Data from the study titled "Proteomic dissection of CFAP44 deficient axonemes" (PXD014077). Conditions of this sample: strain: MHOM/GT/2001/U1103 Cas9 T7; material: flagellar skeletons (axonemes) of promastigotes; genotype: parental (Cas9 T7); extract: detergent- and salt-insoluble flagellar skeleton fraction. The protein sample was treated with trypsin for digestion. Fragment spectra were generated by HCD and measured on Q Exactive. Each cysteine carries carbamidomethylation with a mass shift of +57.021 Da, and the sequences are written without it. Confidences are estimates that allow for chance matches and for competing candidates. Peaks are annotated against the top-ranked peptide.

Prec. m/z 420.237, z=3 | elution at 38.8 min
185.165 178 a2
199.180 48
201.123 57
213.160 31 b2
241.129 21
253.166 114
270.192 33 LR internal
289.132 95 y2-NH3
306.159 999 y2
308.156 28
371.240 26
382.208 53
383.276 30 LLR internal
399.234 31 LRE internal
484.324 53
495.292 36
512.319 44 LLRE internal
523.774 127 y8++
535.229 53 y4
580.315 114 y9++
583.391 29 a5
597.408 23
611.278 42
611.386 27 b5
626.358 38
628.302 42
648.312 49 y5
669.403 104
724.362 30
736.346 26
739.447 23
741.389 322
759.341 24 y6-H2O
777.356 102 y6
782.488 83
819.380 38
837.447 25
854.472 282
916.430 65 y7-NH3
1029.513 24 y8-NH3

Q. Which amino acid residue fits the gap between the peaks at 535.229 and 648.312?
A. The gap equals 113.083 and corresponds to leucine or isoleucine (L/I), which has a residue mass of 113.084.

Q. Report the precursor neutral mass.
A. Neutral mass = 3 × (m/z − 1.00728) = 1257.689 Da.

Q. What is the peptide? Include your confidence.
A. VLLREINDMR, 99%

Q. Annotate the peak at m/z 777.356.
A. The peak at m/z 777.356 belongs to y6, i.e. the last 6 residues (EINDMR), charge 1+.

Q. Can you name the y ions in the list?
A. y2, y4, y5, y6, y8 and y9.